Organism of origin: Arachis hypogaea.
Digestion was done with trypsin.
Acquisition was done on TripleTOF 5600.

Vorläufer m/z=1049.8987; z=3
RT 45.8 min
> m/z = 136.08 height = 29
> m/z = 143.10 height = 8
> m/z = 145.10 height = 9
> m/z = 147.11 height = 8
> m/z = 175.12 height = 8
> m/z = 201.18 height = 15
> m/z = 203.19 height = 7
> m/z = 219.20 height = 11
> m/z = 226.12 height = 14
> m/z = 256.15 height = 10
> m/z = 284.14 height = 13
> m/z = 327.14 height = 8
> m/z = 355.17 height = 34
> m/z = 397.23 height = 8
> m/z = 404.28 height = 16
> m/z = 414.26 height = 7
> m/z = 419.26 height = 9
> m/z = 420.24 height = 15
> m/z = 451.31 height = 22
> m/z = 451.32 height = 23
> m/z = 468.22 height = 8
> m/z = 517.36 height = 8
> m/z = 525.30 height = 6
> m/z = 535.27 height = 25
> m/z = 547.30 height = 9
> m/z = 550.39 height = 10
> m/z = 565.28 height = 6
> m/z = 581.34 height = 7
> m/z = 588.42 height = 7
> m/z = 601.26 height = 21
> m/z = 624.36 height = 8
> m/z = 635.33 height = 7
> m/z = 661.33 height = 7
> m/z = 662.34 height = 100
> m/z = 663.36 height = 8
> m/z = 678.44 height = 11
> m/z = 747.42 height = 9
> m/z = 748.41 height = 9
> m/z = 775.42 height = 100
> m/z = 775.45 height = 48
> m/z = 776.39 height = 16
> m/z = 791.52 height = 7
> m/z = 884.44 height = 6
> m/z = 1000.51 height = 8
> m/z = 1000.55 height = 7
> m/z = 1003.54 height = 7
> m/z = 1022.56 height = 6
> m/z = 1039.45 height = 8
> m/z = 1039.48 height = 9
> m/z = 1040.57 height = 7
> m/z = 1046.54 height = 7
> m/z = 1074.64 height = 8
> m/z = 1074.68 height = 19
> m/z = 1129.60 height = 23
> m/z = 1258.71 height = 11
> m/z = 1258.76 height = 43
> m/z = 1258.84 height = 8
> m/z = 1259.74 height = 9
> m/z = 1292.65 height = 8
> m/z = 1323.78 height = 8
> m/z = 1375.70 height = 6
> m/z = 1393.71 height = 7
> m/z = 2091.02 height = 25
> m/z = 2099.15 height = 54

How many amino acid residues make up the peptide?
Number of residues: 21.

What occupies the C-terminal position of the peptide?
K, lysine.

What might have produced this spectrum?
[+304.2054]-NQDIPQEYTYYGIPSPWLQVK[+304.2054]
Est. probability: 99%

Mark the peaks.
136.08 = Imm-Y, 226.12 = internal-PQ, 256.15 = internal-PW-CO, 284.14 = internal-PW, 327.14 = internal-YY, 355.17 = internal-PQE, 397.23 = internal-PWL, 419.26 = b1, 451.32 = y1, 550.39 = y2, 624.36 = internal-PWLQV, 662.34 = b3, 678.44 = y3, 775.42 = b4, 791.52 = y4, 1000.55 = b6, 1074.68 = y6, 1129.60 = b7, 1258.76 = y8, 1292.65 = b8, 1375.70 = b9-H2O, 1393.71 = b9

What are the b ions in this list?
b1, b3, b4, b6, b7, b8 and b9.

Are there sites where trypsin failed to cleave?
No missed sites.